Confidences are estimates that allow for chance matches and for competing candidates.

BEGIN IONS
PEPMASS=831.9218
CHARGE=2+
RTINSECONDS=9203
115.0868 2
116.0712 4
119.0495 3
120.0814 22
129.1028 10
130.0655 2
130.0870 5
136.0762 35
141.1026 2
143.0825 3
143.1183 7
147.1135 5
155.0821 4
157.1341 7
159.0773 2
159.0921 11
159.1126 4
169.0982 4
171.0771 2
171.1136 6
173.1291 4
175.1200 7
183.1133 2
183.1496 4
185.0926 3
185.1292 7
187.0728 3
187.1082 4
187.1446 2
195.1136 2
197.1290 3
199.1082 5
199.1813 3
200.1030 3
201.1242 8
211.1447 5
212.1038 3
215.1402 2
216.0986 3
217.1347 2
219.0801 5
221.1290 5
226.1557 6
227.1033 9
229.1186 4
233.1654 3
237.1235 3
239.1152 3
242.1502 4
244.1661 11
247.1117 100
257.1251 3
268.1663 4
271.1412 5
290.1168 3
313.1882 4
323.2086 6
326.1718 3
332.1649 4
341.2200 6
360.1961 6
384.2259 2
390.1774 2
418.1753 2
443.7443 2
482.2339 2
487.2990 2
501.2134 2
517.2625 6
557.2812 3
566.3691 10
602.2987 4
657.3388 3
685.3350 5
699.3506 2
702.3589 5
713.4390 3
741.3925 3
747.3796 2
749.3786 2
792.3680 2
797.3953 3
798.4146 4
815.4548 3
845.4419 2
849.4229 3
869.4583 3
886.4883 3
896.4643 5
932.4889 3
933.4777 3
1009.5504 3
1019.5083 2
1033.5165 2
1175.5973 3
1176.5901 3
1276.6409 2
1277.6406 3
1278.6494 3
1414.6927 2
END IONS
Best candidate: ALQQNFLAM[Oxidation]AAQLPM (secure)
PTMs: oxidation on M9; Formula: C73H119N19O21S2; Calculated mass: 1661.8269 Da; Precursor error: +1.3 ppm; Bonds covered: 8 of 14; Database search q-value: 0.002; Source protein: AT-rich interactive domain-containing protein 3A (ARID3A, Q99856); Protein positions: 477-491; Cleavage: one end was not made by the enzyme; Residues the ladder does not order: A1-L2, Q4-F6, L7-A8, P14-M15
Peak annotations: 247.1117 y2 +PM, 360.1961 y3 +L, 185.1292 b2 +AL, 313.1882 b3 +Q, 702.3589 b6 +QNF, 886.4883 b8 +LA, 1033.5165 b9 +M[Oxidation], 1175.5973 b11 +AA, 685.3350 b6-NH3, 798.4146 b7-NH3, 869.4583 b8-NH3, 157.1341 a2, 271.1412 int. AAQ, 290.1168 int. AM[Oxidation]A, 332.1649 int. LAM[Oxidation], 384.2259 int. AAQL, 390.1774 int. QNF, 418.1753 int. M[Oxidation]AAQ, 120.0814 imm. F

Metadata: The protein sample was treated with trypsin for digestion. These are HCD spectra acquired on Q Exactive HF.